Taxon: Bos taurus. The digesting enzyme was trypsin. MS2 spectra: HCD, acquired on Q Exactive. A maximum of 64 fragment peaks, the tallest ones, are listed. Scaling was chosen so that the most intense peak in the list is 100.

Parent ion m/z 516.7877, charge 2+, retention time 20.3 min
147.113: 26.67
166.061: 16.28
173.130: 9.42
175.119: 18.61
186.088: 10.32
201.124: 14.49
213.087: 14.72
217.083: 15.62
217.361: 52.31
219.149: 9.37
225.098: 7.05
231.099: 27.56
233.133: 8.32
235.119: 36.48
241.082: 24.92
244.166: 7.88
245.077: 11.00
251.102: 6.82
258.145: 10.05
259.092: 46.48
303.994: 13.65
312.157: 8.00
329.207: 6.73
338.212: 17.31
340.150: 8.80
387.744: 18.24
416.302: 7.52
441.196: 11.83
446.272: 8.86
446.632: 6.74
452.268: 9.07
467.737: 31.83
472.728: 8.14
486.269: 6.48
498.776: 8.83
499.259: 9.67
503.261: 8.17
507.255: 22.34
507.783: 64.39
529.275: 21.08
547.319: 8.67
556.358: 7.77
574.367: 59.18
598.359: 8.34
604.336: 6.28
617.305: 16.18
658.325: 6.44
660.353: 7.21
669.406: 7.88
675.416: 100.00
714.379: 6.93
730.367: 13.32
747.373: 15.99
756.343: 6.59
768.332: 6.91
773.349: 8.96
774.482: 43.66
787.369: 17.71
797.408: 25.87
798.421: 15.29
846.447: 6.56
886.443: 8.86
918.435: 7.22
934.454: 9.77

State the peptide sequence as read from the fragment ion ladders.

Precursor at m/z 516.7877 and 2+, hence neutral mass 1031.561 Da.

y series, reading in from the C-terminus, initial value water plus a proton (19.018):
y1 147.113: +128.095 = K
y3 416.302: +269.189 = a gap that fits L/I + R (order open)
y5 574.367: +158.065 = a gap that fits A + S, or G + T (order open)
y6 675.416: +101.049 = T
y7 774.482: +99.066 = V
Gap between the last y ion and the whole peptide (MH+): 258.09 = perhaps E + E

We read the b series from the N-terminus, starting from a proton (1.007):
b2 259.092: +258.085 = perhaps E + E
b(n) 730.367: +471.275 = a gap (residues unknown)
From the final b ion to the full peptide (MH+, water subtracted): 284.19 = a gap that fits K + R (order open)

Given the precursor mass, the b ion at 730.367 and the y ion at 416.302 break bonds that are 113.09 apart: L/I
Given the precursor mass, the b ion at 730.367 and the y ion at 147.113 break bonds that are 156.10 apart: R

Putting the steps together: [gap 258.085]VT[gap 158.065]LRK. This is not a full sequence. L = Leu or Ile.

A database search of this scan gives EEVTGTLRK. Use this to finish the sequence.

Gap 258.085 -> EE (258.085)
Gap 158.065 -> GT (158.069)
Its calculated mass is 1031.561 Da, and the precursor gives 1031.561.

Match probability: 0.99
Matched peaks:
- 675.416: y6
- 507.783: parent-H2O(2+)
- 574.367: y5
- 259.092: b2
- 774.482: y7
- 231.099: a2
- 147.113: y1
- 241.082: b2-H2O
- 387.744: y7(2+)
- 338.212: y6(2+)
- 201.124: int(VT)
- 730.367: b7
- 441.196: b4-H2O
- 258.145: int(VTG)
- 173.130: int(VT-CO)
- 452.268: y8(2+)
- 340.150: b3-H2O
- 556.358: y5-H2O
- 416.302: y3
- 329.207: y6-H2O(2+)